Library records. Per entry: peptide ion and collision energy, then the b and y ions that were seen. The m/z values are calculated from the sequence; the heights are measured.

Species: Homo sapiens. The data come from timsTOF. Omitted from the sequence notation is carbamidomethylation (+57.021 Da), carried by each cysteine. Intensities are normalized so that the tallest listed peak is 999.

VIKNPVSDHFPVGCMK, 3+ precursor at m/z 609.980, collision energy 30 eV
```text
#1 m/z: 346.17; rel_int: 792; annotation: y6²⁺
#2 m/z: 594.27; rel_int: 579; annotation: y5
#3 m/z: 617.83; rel_int: 372; annotation: b11²⁺
#4 m/z: 651.42; rel_int: 272; annotation: b6
#5 m/z: 687.32; rel_int: 999; annotation: y12²⁺
#6 m/z: 691.33; rel_int: 254; annotation: y6
#7 m/z: 744.34; rel_int: 573; annotation: y13²⁺
#8 m/z: 775.89; rel_int: 319; annotation: b14²⁺
#9 m/z: 808.39; rel_int: 668; annotation: y14²⁺
#10 m/z: 838.40; rel_int: 118; annotation: y7
#11 m/z: 864.93; rel_int: 639; annotation: y15²⁺
#12 m/z: 990.54; rel_int: 59; annotation: b9
#13 m/z: 1090.48; rel_int: 313; annotation: y9
#14 m/z: 1177.51; rel_int: 692; annotation: y10
```

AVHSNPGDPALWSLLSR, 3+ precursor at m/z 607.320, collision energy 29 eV
```text
#1 m/z: 332.16; rel_int: 753; annotation: b7²⁺
#2 m/z: 375.24; rel_int: 707; annotation: y3
#3 m/z: 381.22; rel_int: 615; annotation: y6²⁺
#4 m/z: 389.68; rel_int: 707; annotation: b8²⁺
#5 m/z: 395.20; rel_int: 461; annotation: b4
#6 m/z: 438.20; rel_int: 876; annotation: b9²⁺
#7 m/z: 473.72; rel_int: 692; annotation: b10²⁺
#8 m/z: 488.32; rel_int: 415; annotation: y4
#9 m/z: 509.25; rel_int: 330; annotation: b5
#10 m/z: 521.81; rel_int: 999; annotation: y9²⁺
#11 m/z: 575.35; rel_int: 377; annotation: y5
#12 m/z: 623.30; rel_int: 715; annotation: b12²⁺
#13 m/z: 663.32; rel_int: 177; annotation: b7
#14 m/z: 666.82; rel_int: 645; annotation: b13²⁺
#15 m/z: 761.43; rel_int: 745; annotation: y6
#16 m/z: 778.35; rel_int: 845; annotation: b8
#17 m/z: 874.51; rel_int: 577; annotation: y7
#18 m/z: 875.40; rel_int: 223; annotation: b9
#19 m/z: 945.55; rel_int: 400; annotation: y8
#20 m/z: 946.44; rel_int: 522; annotation: b10
#21 m/z: 1059.52; rel_int: 284; annotation: b11
```

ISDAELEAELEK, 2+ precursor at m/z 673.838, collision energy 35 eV
```text
#1 m/z: 316.15; rel_int: 999; annotation: b3
#2 m/z: 387.19; rel_int: 527; annotation: b4
#3 m/z: 518.28; rel_int: 426; annotation: y4
#4 m/z: 589.32; rel_int: 500; annotation: y5
#5 m/z: 629.31; rel_int: 611; annotation: b6
#6 m/z: 718.36; rel_int: 777; annotation: y6
#7 m/z: 758.36; rel_int: 185; annotation: b7
#8 m/z: 831.45; rel_int: 389; annotation: y7
#9 m/z: 958.44; rel_int: 490; annotation: b9
#10 m/z: 960.49; rel_int: 768; annotation: y8
#11 m/z: 1031.53; rel_int: 379; annotation: y9
#12 m/z: 1146.55; rel_int: 351; annotation: y10
#13 m/z: 1233.58; rel_int: 444; annotation: y11
```

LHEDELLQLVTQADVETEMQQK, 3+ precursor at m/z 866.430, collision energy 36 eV
```text
#1 m/z: 275.17; rel_int: 914; annotation: y2
#2 m/z: 380.19; rel_int: 999; annotation: b3
#3 m/z: 403.23; rel_int: 839; annotation: y3
#4 m/z: 489.75; rel_int: 861; annotation: b8²⁺
#5 m/z: 546.29; rel_int: 691; annotation: b9²⁺
#6 m/z: 595.82; rel_int: 638; annotation: b10²⁺
#7 m/z: 624.26; rel_int: 680; annotation: b5
#8 m/z: 646.35; rel_int: 701; annotation: b11²⁺
#9 m/z: 653.80; rel_int: 393; annotation: y11²⁺
#10 m/z: 704.32; rel_int: 914; annotation: y12²⁺
#11 m/z: 737.35; rel_int: 96; annotation: b6
#12 m/z: 745.90; rel_int: 723; annotation: b13²⁺
#13 m/z: 764.36; rel_int: 404; annotation: y6
#14 m/z: 803.41; rel_int: 744; annotation: b14²⁺
#15 m/z: 810.40; rel_int: 999; annotation: y14²⁺
#16 m/z: 850.43; rel_int: 276; annotation: b7
#17 m/z: 893.40; rel_int: 457; annotation: y7
#18 m/z: 917.47; rel_int: 712; annotation: b16²⁺
#19 m/z: 978.49; rel_int: 872; annotation: b8
#20 m/z: 992.47; rel_int: 489; annotation: y8
#21 m/z: 1098.03; rel_int: 680; annotation: b19²⁺
#22 m/z: 1107.50; rel_int: 574; annotation: y9
#23 m/z: 1178.54; rel_int: 839; annotation: y10
#24 m/z: 1190.64; rel_int: 436; annotation: b10
#25 m/z: 1306.59; rel_int: 553; annotation: y11
#26 m/z: 1407.64; rel_int: 617; annotation: y12
```

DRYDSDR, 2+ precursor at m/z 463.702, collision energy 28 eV
```text
#1 m/z: 377.18; rel_int: 774; annotation: y3
#2 m/z: 492.20; rel_int: 392; annotation: y4
#3 m/z: 550.23; rel_int: 715; annotation: b4
#4 m/z: 637.26; rel_int: 754; annotation: b5
#5 m/z: 655.27; rel_int: 999; annotation: y5
#6 m/z: 752.28; rel_int: 450; annotation: b6
```

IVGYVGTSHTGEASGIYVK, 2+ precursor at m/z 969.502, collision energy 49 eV
```text
#1 m/z: 270.18; rel_int: 826; annotation: b3
#2 m/z: 409.24; rel_int: 679; annotation: y3
#3 m/z: 433.24; rel_int: 386; annotation: b4
#4 m/z: 522.33; rel_int: 733; annotation: y4
#5 m/z: 532.31; rel_int: 493; annotation: b5
#6 m/z: 579.35; rel_int: 693; annotation: y5
#7 m/z: 666.38; rel_int: 986; annotation: y6
#8 m/z: 737.42; rel_int: 919; annotation: y7
#9 m/z: 914.47; rel_int: 133; annotation: b9
#10 m/z: 923.48; rel_int: 999; annotation: y9
#11 m/z: 1024.53; rel_int: 666; annotation: y10
#12 m/z: 1349.67; rel_int: 173; annotation: y13
#13 m/z: 1406.69; rel_int: 706; annotation: y14
#14 m/z: 1529.76; rel_int: 653; annotation: b16
```